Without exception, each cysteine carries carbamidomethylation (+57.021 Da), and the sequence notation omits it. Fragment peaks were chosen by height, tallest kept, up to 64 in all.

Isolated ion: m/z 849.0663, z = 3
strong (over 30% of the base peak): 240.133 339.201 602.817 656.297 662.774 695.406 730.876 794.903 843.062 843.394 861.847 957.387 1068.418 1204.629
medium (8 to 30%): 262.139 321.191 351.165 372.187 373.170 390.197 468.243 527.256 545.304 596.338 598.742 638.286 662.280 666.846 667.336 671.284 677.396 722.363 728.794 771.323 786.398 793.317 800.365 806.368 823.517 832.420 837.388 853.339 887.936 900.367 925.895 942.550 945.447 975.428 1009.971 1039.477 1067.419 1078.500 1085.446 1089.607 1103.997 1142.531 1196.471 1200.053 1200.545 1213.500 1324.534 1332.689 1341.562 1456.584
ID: [Gln->pyro-Glu]-QKVEKVKHEDQQQGEDEHQDK, 0.99
Mods: cyclisation to pyroglutamate on the N-terminus; Theoretical neutral mass: 2544.1841 Da; Precursor error: -2.7 ppm; Share of listed intensity explained: 91%; Backbone bonds with an ion: 18 of 20; Source protein: Beta-casein (CSN2, P05814); Taxon: Homo sapiens; Stretches of unproven order: Q1-K2, D20-K21
Ion assignments: 240.13 b2; 262.14 y2; 321.19 b3-H2O; 339.20 b3; 372.19 y3-H2O; 373.17 y3-NH3; 390.20 y3; 468.24 b4; 527.26 y4; 545.30 b9²⁺; 596.34 b5; 598.74 y10-NH3²⁺; 602.82 b10²⁺; 638.29 y5-H2O; 656.30 y5; 662.28 y11-H2O²⁺; 662.77 y11-NH3²⁺; 666.85 b11²⁺; 671.28 y11²⁺; 677.40 b6-H2O; 695.41 b6; 722.36 b12-NH3²⁺; 728.79 y12²⁺; 730.88 b12²⁺; 771.32 y6; 786.40 b13-NH3²⁺; 793.32 y13²⁺; 794.90 b13²⁺; 843.06 prec-H2O³⁺; 843.39 prec-NH3³⁺; 853.34 y14-NH3²⁺; 861.85 y14²⁺; 887.94 b15²⁺; 900.37 y7; 925.90 y15²⁺; 942.55 b8-H2O; 945.45 b16²⁺; 957.39 y8; 975.43 y16²⁺; 1009.97 b17²⁺; 1039.48 y17²⁺; 1068.42 y9-NH3; 1078.50 b18²⁺; 1085.45 y9; 1089.61 b9; 1104.00 y18²⁺; 1142.53 b19²⁺; 1196.47 y10-NH3; 1204.63 b10; 1213.50 y10; 1324.53 y11-NH3; 1332.69 b11; 1341.56 y11; 1456.58 y12

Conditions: Sampled organism(s): Homo sapiens. Conditions of this sample: material: breast milk. Proteolysis was carried out with trypsin. Fragmentation mode: HCD.